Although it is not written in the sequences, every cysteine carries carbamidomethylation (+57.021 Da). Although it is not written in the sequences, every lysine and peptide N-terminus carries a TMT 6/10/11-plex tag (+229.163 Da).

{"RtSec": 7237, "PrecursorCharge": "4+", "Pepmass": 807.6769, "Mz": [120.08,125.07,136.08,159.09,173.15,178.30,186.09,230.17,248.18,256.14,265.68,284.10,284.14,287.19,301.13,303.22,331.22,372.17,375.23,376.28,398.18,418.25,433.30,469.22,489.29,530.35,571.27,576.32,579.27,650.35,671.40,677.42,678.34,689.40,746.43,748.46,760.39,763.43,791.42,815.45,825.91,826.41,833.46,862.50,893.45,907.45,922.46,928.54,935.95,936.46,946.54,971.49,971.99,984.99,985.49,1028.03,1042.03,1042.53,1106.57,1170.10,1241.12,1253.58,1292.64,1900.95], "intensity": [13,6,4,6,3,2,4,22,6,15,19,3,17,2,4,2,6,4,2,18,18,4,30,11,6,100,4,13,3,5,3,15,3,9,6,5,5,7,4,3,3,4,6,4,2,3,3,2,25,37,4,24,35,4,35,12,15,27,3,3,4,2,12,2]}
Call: TSASIGSLCADARMYGVLPWNAFPGK
Match probability: 99%
Competing matches: n/a
PTMs: only the fixed ones | Precursor error: +3.5 ppm | Explained intensity: 79% | Bond coverage: 22 of 25 | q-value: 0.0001 | Protein: Myelin proteolipid protein (Plp1, P60202) | Species: Mus musculus | Precursor neutral mass: 3226.678 Da
Assigned peaks: 530.35 (y3); 936.46 (b16 2+ isotope); 985.49 (b17 2+); 433.30 (y2); 1042.53 (b18 2+ isotope); 935.95 (b16 2+); 230.17 (whole tag); 265.68 (y3 2+); 398.18 (int PWN); 376.28 (y1); 284.14 (int PW); 256.14 (int PW-CO); 1042.03 (b18 2+); 677.42 (y4); 576.32 (b4); 120.08 (imm(F)); 1292.64 (b11); 469.22 (int PWNA); 689.40 (b5); 159.09 (imm(W)); 833.46 (b7); 746.43 (b6); 489.29 (b3); 331.22 (b1); 760.39 (b13 2+); 748.46 (y5); 418.25 (b2); 946.54 (b8); 826.41 (b14 2+ isotope); 136.08 (imm(Y)); 301.13 (int WN); 862.50 (y6); 186.09 (int NA); 372.17 (int WNA); 1106.57 (b9); 815.45 (b7-H2O); 907.45 (b15 2+); 825.91 (b14 2+); 671.40 (b5-H2O); 928.54 (b8-H2O); 303.22 (a1)

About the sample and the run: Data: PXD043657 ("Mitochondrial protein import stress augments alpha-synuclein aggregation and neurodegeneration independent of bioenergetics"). This sample is of Mus musculus origin. Recorded for this sample: material: spinal cord, Triton X-100 insoluble fraction; extract: 0.5% Triton X-100 insoluble fraction. The proteins had been digested by trypsin. Source instrument: Orbitrap Fusion Lumos.